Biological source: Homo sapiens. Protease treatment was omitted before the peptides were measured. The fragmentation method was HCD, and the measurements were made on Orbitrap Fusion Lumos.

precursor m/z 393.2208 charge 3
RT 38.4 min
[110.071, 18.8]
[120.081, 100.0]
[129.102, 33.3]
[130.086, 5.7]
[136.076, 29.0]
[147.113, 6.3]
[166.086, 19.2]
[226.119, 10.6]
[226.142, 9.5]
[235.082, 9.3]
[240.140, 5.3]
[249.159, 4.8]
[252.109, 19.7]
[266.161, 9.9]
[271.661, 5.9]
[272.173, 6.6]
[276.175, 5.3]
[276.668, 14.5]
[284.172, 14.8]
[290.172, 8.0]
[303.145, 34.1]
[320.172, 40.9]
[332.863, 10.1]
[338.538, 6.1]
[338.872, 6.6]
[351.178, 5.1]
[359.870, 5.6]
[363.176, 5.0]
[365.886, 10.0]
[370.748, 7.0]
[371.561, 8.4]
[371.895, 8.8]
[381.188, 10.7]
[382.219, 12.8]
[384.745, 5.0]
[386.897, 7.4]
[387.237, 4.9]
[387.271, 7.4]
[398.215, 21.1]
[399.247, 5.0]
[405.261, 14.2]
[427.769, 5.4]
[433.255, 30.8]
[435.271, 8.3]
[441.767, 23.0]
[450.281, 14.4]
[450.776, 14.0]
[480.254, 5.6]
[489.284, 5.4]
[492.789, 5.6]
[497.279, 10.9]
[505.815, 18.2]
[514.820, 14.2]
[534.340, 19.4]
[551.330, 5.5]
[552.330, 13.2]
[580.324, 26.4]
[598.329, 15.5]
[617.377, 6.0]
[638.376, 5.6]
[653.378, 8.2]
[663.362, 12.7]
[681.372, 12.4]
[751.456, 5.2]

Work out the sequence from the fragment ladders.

The precursor at m/z 393.2208, charge 3+, has a neutral mass of 1176.641 Da.

From the C-terminus, the y series, with water plus one proton (19.018) as its origin:
y1 147.113: +128.095 = K
y2 284.172: +137.059 = H
y3 398.215: +114.043 = N
y4 497.279: +99.064 = V
y5 598.329: +101.050 = T
Between the last y ion and the whole peptide (MH+): 579.32 = a stretch of undetermined residues

b ladder from the N-terminus, baseline proton = 1.007:
b2 320.172: +319.165 = a gap that may be R + Y (this step gives no order)
b3 433.255: +113.083 = L/I
b4 580.324: +147.069 = F
b5 681.372: +101.048 = T

These singly charged ions give only part of the sequence: [319.165 Da]LFTVNHK. I and L are not distinguished.

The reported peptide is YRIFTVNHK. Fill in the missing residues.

319.165 Da is YR, whose residues add up to 319.164.
Peptide mass: 1176.640 Da (calculated).

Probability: 99%
Marked peaks:
110.071 → imm. H
120.081 → imm. F
129.102 → y(1)-H2O
130.086 → y(1)-NH3
136.076 → imm. Y
147.113 → y(1)
252.109 → int(NH)
266.161 → y(2)-H2O
284.172 → y(2)
303.145 → b(2)-NH3
320.172 → b(2)
351.178 → int(VNH)
381.188 → y(3)-NH3
398.215 → y(3)
405.261 → a(3)
433.255 → b(3)
480.254 → y(4)-NH3
497.279 → y(4)
552.330 → a(4)
580.324 → b(4)
598.329 → y(5)
653.378 → a(5)
663.362 → b(5)-H2O
681.372 → b(5)